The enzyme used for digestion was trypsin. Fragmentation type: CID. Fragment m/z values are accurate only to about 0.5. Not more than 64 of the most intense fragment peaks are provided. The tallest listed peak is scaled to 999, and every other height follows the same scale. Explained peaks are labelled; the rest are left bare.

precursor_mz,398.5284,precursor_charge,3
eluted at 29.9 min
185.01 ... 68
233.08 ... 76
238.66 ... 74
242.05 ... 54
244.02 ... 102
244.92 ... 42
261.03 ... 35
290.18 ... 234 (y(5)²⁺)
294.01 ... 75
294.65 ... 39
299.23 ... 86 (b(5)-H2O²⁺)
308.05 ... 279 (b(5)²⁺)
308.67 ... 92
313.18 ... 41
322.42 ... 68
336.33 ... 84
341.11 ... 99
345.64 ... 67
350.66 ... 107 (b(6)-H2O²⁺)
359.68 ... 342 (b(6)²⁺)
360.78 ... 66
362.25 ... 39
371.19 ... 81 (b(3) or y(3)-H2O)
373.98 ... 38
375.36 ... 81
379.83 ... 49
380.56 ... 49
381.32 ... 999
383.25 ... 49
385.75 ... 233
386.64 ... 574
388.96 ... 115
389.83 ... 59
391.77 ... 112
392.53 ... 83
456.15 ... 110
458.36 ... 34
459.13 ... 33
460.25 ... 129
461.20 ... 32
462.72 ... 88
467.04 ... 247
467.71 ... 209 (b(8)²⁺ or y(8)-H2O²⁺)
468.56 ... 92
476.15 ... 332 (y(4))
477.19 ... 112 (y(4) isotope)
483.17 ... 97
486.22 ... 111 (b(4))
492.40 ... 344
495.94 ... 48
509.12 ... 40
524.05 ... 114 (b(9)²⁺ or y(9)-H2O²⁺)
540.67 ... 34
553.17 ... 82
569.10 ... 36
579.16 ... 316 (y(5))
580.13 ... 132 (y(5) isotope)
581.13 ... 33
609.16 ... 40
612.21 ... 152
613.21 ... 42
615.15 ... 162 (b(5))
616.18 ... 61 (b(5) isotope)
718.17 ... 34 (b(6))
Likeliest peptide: KLEDECSELK
Confidence in the match: 99%
Calculated mass: 1192.5646 Da; Precursor error: -1.0 ppm; Stretches of unproven order: K1-D4, S7-K10